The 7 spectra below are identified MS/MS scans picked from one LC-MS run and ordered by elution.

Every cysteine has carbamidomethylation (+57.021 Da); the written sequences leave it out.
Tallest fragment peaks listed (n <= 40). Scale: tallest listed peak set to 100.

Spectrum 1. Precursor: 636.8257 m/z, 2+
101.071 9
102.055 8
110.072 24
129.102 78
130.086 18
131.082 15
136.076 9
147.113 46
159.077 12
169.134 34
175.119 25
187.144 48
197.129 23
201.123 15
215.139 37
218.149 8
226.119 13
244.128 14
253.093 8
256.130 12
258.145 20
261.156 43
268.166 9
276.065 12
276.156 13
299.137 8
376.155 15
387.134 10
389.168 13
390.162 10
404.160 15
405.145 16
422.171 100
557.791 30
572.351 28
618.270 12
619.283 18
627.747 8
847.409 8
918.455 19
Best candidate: SAPVAAEEKKDQ
Reliability: fairly high
Next best: none
Explained peaks: 101.071 -> immonium Q, 102.055 -> immonium E, 131.082 -> a(2), 159.077 -> b(2), 256.130 -> b(3), 557.791 -> y(10)^2+, 918.455 -> y(8)

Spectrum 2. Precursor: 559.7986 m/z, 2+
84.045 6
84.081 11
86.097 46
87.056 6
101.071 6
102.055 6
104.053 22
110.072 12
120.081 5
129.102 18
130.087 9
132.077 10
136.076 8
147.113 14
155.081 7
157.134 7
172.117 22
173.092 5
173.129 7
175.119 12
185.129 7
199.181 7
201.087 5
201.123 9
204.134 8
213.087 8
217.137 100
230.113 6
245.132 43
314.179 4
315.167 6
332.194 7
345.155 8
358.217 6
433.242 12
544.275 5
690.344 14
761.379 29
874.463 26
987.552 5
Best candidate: MLLAEQTQGK
Reliability: high
Next best: none
Explained peaks: 84.045 -> immonium E-H2O, 84.081 -> immonium K-NH3, 86.097 -> immonium L/I, 101.071 -> immonium Q, 102.055 -> immonium E, 104.053 -> immonium M, 129.102 -> y(1)-H2O, 130.087 -> y(1)-NH3, 147.113 -> y(1), 157.134 -> int LA-CO, 173.092 -> int AE-CO, 185.129 -> int LA, 201.087 -> int AE, 204.134 -> y(2), 217.137 -> a(2), 230.113 -> int QT, 245.132 -> b(2), 315.167 -> y(3)-NH3, 332.194 -> y(3), 358.217 -> b(3), 433.242 -> y(4), 544.275 -> y(5)-NH3, 690.344 -> y(6), 761.379 -> y(7), 874.463 -> y(8), 987.552 -> y(9)

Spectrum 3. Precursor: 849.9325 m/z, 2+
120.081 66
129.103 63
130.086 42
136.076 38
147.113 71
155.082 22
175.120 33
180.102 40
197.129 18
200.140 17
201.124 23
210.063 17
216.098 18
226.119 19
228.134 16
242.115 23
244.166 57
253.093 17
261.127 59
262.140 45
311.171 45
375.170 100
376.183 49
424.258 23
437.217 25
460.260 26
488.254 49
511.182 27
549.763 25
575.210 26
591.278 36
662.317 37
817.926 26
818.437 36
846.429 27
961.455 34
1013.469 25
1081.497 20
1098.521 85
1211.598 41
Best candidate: IM(ox)NLIHDALASQNDK
Reliability: high
Next best: none
Explained peaks: 129.103 -> y(1)-H2O, 130.086 -> y(1)-NH3, 147.113 -> y(1), 197.129 -> b(2)-CH4SO, 200.140 -> int NL-CO, 216.098 -> int SQ, 228.134 -> int NL, 253.093 -> int HD, 261.127 -> b(2), 262.140 -> y(2), 311.171 -> b(3)-CH4SO, 375.170 -> b(3), 376.183 -> y(3), 424.258 -> b(4)-CH4SO, 437.217 -> int IHDA, 460.260 -> a(4), 488.254 -> b(4), 549.763 -> y(10)^2+, 591.278 -> y(5), 662.317 -> y(6), 817.926 -> precursor-CH4SO^2+, 846.429 -> y(8), 961.455 -> y(9), 1081.497 -> y(10)-NH3, 1098.521 -> y(10), 1211.598 -> y(11)

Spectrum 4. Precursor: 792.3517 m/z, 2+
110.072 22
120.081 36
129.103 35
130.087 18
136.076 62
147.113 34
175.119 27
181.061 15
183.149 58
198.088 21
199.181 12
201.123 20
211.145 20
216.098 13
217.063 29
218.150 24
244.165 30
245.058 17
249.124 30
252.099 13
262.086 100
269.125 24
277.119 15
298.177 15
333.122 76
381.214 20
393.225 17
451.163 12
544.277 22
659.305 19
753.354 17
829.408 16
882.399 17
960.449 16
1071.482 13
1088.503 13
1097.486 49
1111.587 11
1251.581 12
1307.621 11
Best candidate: M(ox)NAYQMAVDYYAK
Reliability: high
Next best: none
Explained peaks: 129.103 -> y(1)-H2O, 130.087 -> y(1)-NH3, 136.076 -> immonium Y, 147.113 -> y(1), 198.088 -> b(2)-CH4SO, 201.123 -> y(2)-NH3, 218.150 -> y(2), 245.058 -> b(2)-NH3, 262.086 -> b(2), 269.125 -> b(3)-CH4SO, 333.122 -> b(3), 381.214 -> y(3), 544.277 -> y(4), 659.305 -> y(5), 829.408 -> y(7), 960.449 -> y(8), 1071.482 -> y(9)-NH3, 1088.503 -> y(9), 1251.581 -> y(10)

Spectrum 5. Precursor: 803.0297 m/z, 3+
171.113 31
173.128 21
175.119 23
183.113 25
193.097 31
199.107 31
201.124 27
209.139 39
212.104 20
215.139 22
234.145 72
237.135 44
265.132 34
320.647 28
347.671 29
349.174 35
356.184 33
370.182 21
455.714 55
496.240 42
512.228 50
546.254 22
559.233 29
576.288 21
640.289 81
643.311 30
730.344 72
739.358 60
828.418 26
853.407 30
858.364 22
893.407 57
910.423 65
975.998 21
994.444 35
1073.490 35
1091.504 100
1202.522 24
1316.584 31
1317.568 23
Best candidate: HVAGM(ox)QVNGYENPTYSFFDSK
Reliability: high
Next best: none
Explained peaks: 171.113 -> int VA, 199.107 -> int PT, 209.139 -> a(2), 212.104 -> int NP, 234.145 -> y(2), 237.135 -> b(2), 320.647 -> b(6)^2+, 349.174 -> y(3), 370.182 -> b(7)^2+, 455.714 -> b(9)^2+, 496.240 -> y(4), 512.228 -> b(5), 546.254 -> y(9)^2+, 576.288 -> b(6)-CH4SO, 640.289 -> b(6), 643.311 -> y(5), 730.344 -> y(6), 739.358 -> b(7), 853.407 -> b(8), 893.407 -> y(7), 910.423 -> b(9), 994.444 -> y(8), 1073.490 -> b(10), 1091.504 -> y(9), 1202.522 -> b(11), 1316.584 -> b(12), 1317.568 -> y(11)-NH3

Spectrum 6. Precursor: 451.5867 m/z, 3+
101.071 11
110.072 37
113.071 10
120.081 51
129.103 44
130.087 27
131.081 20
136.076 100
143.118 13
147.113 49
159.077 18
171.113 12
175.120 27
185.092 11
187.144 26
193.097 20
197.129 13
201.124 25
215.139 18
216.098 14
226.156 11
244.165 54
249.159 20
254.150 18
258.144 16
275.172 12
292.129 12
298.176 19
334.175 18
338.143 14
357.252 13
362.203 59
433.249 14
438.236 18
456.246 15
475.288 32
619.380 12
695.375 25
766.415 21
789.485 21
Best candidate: GTITTIAGYISQK
Reliability: high
Next best: none
Explained peaks: 101.071 -> immonium Q, 129.103 -> y(1)-H2O, 130.087 -> y(1)-NH3, 131.081 -> a(2), 136.076 -> immonium Y, 147.113 -> y(1), 159.077 -> b(2), 187.144 -> int TI-CO, 197.129 -> int TI-H2O, 201.124 -> int IS, 215.139 -> int TI, 216.098 -> int SQ, 244.165 -> a(3), 254.150 -> b(3)-H2O, 258.144 -> y(2)-NH3, 275.172 -> y(2), 292.129 -> int AGY, 334.175 -> int GYI, 362.203 -> y(3), 456.246 -> b(5)-H2O, 475.288 -> y(4), 695.375 -> y(6), 766.415 -> y(7)

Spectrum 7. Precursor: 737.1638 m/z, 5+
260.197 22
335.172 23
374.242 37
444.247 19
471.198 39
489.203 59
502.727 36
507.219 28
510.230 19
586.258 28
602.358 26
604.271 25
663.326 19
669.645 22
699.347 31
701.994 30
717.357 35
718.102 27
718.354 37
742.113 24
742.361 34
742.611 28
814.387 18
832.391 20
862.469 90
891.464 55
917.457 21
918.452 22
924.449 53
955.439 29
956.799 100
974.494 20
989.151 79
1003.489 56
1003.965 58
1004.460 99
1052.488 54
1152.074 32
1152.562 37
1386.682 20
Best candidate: TGGFGSPLPPPSFHGPSDLMAHRPTYDPYLDNLK
Reliability: fairly high
Next best: none
Explained peaks: 260.197 -> y(2), 374.242 -> y(3), 489.203 -> b(6)-H2O, 507.219 -> b(6), 586.258 -> b(7)-H2O, 602.358 -> y(5), 604.271 -> b(7), 663.326 -> int PPPSFH, 699.347 -> b(8)-H2O, 717.357 -> b(8), 814.387 -> b(24)^3+, 862.469 -> y(7), 917.457 -> y(15)^2+, 924.449 -> y(24)^3+, 956.799 -> y(25)^3+, 989.151 -> y(26)^3+, 1152.074 -> y(20)^2+

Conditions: Species listed for the study: Caenorhabditis elegans and Homo sapiens. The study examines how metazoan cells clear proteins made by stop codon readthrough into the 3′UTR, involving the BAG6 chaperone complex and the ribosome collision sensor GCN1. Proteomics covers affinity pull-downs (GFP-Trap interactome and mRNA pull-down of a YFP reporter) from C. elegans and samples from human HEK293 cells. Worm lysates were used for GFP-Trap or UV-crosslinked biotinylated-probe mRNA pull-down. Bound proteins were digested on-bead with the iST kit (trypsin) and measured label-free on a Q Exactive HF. The protein sample was treated with trypsin for digestion. Precursors were fragmented using HCD; instrument: Q Exactive HF.